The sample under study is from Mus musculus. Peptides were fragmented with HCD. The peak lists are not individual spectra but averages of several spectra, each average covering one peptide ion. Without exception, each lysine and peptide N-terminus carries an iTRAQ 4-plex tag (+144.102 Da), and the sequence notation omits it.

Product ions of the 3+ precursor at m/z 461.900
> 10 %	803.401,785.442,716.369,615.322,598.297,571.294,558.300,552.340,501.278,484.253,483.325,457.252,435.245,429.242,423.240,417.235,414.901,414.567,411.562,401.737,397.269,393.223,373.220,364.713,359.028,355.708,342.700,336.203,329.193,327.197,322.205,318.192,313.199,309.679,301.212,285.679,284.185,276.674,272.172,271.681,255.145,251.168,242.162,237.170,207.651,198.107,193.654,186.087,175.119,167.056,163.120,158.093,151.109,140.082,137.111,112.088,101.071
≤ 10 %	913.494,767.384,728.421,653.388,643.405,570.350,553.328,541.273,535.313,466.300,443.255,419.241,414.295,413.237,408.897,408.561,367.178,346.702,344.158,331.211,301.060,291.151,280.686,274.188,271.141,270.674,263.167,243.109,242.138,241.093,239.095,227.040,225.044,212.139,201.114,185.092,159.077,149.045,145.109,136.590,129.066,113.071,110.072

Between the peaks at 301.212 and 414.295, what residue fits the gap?
The match is leucine or isoleucine (L/I): gap 113.083, residue mass 113.084.

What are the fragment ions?
242.162 is b3-H3PO4(2+), 615.322 is y6, 272.172 is y2, 255.145 is y2-NH3, 175.119 is y1, 373.220 is y3, 429.242 is prec-H3PO4(3+), 558.300 is y5, 151.109 is b1(2+), 285.679 is b4-H3PO4(2+), 484.253 is y4-NH3, 501.278 is y4, 101.071 is immonium Q, 803.401 is y8, 457.252 is b8-H3PO4(2+), 158.093 is y1-NH3, 716.369 is y7, 364.713 is b6-H3PO4(2+), 598.297 is y6-NH3, 301.212 is b1, 112.088 is immonium R-NH3, 393.223 is b7-H3PO4(2+), 785.442 is b7-H3PO4, 336.203 is b5-H3PO4(2+), 397.269 is b2-NH3, 207.651 is b2(2+), 186.087 is int(GQ), 242.138 is y4-H2O(2+), 291.151 is b3(2+), 541.273 is y5-NH3, 570.350 is b4-H3PO4, 414.295 is b2, 728.421 is b6-H3PO4, 913.494 is b8-H3PO4, 136.590 is y2(2+), 344.158 is int(TGGQ), 243.109 is int(GGQ), 145.109 is whole tag, 271.141 is y5-NH3(2+), 159.077 is int(TG)

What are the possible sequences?
RLS(ph)STGGQTPR, 95%

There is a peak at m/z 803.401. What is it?
m/z 803.401 = y8; the last 8 residues (STGGQTPR), charge 1+.

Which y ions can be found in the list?
y1, y2, y3, y4, y5, y6, y7 and y8.

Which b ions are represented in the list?
b1, b2 and b3.

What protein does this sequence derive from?
Protein IWS1 homolog (Iws1, Q8C1D8), residues 664 to 674.